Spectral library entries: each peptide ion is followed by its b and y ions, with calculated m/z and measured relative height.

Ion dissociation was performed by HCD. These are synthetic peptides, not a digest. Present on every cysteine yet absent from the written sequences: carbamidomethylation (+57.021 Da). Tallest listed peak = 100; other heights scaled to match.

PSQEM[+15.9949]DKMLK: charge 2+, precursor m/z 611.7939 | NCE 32
-----
147.11: 76 [y_1]
185.09: 19 [b_2]
260.20: 23 [y_2]
313.15: 21 [b_3]
442.19: 18 [b_4]
563.27: 100 [y_9²⁺]
781.39: 28 [y_6]
910.44: 43 [y_7]
1038.50: 23 [y_8]
1125.53: 58 [y_9]
-----

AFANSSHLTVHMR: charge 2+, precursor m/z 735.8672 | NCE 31
-----
175.12: 33 [y_1]
219.11: 70 [b_2]
290.15: 25 [b_3]
306.16: 24 [y_2]
404.19: 7 [b_4]
443.22: 61 [y_3]
447.24: 23 [y_7²⁺]
490.76: 11 [y_8²⁺]
534.27: 28 [y_9²⁺]
542.29: 21 [y_4]
583.29: 7 [b_11²⁺]
591.30: 33 [y_10²⁺]
626.81: 62 [y_11²⁺]
643.33: 100 [y_5]
700.35: 19 [y_12²⁺]
715.32: 23 [b_7]
756.42: 84 [y_6]
828.40: 12 [b_8]
893.48: 71 [y_7]
929.45: 8 [b_9]
980.51: 54 [y_8]
1028.52: 10 [b_10]
1067.54: 62 [y_9]
1165.57: 10 [b_11]
1181.58: 35 [y_10]
1252.62: 45 [y_11]
-----

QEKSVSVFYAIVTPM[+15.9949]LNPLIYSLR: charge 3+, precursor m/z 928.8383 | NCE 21
-----
288.20: 2 [y_2]
375.24: 10 [y_3]
534.77: 10 [b_9²⁺]
538.30: 21 [y_4]
570.29: 76 [b_10²⁺]
572.30: 2 [b_5]
626.83: 66 [b_11²⁺]
651.38: 3 [y_5]
659.34: 2 [b_6]
666.87: 92 [y_11²⁺]
676.37: 46 [b_12²⁺]
717.39: 43 [y_12²⁺]
726.89: 58 [b_13²⁺]
758.40: 6 [b_7]
766.93: 9 [y_13²⁺]
823.47: 4 [y_14²⁺]
861.52: 21 [y_7]
905.47: 9 [b_8]
905.48: 9 [b_16²⁺]
962.50: 6 [b_17²⁺]
975.56: 11 [y_8]
1067.57: 2 [b_19²⁺]
1068.54: 4 [b_9]
1088.65: 3 [y_9]
1124.11: 3 [b_20²⁺]
1139.57: 11 [b_10]
1205.64: 2 [b_21²⁺]
1252.66: 14 [b_11]
1332.73: 100 [y_11]
1351.73: 12 [b_12]
1433.78: 40 [y_12]
1452.77: 18 [b_13]
1532.85: 13 [y_13]
-----

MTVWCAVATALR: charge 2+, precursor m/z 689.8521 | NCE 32
-----
175.12: 12 [y_1]
233.10: 22 [b_2]
288.20: 4 [y_2]
332.16: 10 [b_3]
359.24: 5 [y_3]
460.29: 13 [y_4]
518.24: 8 [b_4]
524.27: 8 [y_9²⁺]
531.32: 35 [y_5]
630.39: 30 [y_6]
678.27: 2 [b_5]
701.43: 59 [y_7]
861.46: 100 [y_8]
1047.54: 83 [y_9]
1146.61: 18 [y_10]
1247.66: 5 [y_11]
-----

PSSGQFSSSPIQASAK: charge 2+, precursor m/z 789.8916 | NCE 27
-----
147.11: 18 [y_1]
185.09: 31 [b_2]
218.15: 19 [y_2]
272.12: 20 [b_3]
305.18: 36 [y_3]
329.15: 12 [b_4]
376.22: 39 [y_4]
457.20: 56 [b_5]
504.28: 28 [y_5]
604.27: 40 [b_6]
617.36: 3 [y_6]
625.82: 3 [y_12²⁺]
654.33: 2 [y_13²⁺]
691.30: 18 [b_7]
697.85: 11 [y_14²⁺]
714.41: 63 [y_7]
741.37: 9 [y_15²⁺]
778.34: 11 [b_8]
801.45: 40 [y_8]
865.37: 15 [b_9]
888.48: 52 [y_9]
962.42: 1 [b_10]
975.51: 100 [y_10]
1075.51: 13 [b_11]
1122.58: 78 [y_11]
1203.56: 7 [b_12]
1250.64: 12 [y_12]
1274.60: 6 [b_13]
1307.66: 18 [y_13]
1361.63: 3 [b_14]
1394.69: 22 [y_14]
1432.67: 4 [b_15]
1481.72: 10 [y_15]
-----

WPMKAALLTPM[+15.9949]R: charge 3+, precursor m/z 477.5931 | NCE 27
-----
175.12: 10 [y_1]
210.11: 23 [y_3²⁺]
260.63: 13 [y_4²⁺]
284.14: 3 [b_2]
322.15: 4 [y_2]
399.72: 6 [b_7²⁺]
419.21: 100 [y_3]
456.26: 39 [b_8²⁺]
506.79: 2 [b_9²⁺]
508.80: 12 [y_9²⁺]
520.25: 76 [y_4]
543.27: 2 [b_4]
574.32: 8 [y_10²⁺]
622.85: 63 [y_11²⁺]
633.34: 49 [y_5]
685.35: 7 [b_6]
746.42: 13 [y_6]
798.43: 16 [b_7]
817.46: 12 [y_7]
888.50: 15 [y_8]
911.52: 10 [b_8]
1016.59: 4 [y_9]
-----